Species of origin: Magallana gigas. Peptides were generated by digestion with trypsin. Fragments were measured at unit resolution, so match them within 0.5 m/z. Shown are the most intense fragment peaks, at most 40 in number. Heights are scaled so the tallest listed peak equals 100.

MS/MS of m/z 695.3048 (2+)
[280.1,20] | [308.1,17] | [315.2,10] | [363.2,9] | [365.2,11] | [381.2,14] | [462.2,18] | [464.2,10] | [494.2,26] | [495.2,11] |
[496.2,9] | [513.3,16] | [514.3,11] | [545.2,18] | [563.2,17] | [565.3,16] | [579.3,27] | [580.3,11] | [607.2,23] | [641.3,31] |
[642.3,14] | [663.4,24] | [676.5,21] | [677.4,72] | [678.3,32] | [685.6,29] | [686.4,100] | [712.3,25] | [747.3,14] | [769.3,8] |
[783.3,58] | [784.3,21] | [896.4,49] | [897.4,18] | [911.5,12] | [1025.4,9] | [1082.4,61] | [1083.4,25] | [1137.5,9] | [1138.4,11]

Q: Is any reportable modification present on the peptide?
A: Yes, it bears carbamidomethylation on C1 and oxidation on M7.

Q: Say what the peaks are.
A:
686.4  precursor-H2O²⁺
1082.4  y10
783.3  y7
896.4  y8
579.3  a5
494.2  b4
712.3  y6
1083.4  y10 iso1
607.2  b5
784.3  y7 iso1
280.1  a2
897.4  y8 iso1
308.1  b2
565.3  y5
513.3  y9²⁺
495.2  b4 iso1
365.2  b3
1138.4  b10-H2O
464.2  y4
1025.4  y9
363.2  y3

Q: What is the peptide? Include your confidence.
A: C(+57.02)FGELAM(+15.99)TTESK
Confidence: 99%

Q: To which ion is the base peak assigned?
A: The ion observed at m/z 686.4 is precursor-H2O²⁺. It represents the whole peptide after loss of water.

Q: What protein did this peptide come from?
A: Trifunctional enzyme subunit alpha, mitochondrial (CGI_10023439, K1QSX8), residues 1702 to 1713; number of other genes with the same peptide: 2.

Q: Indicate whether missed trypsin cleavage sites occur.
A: Count: 0.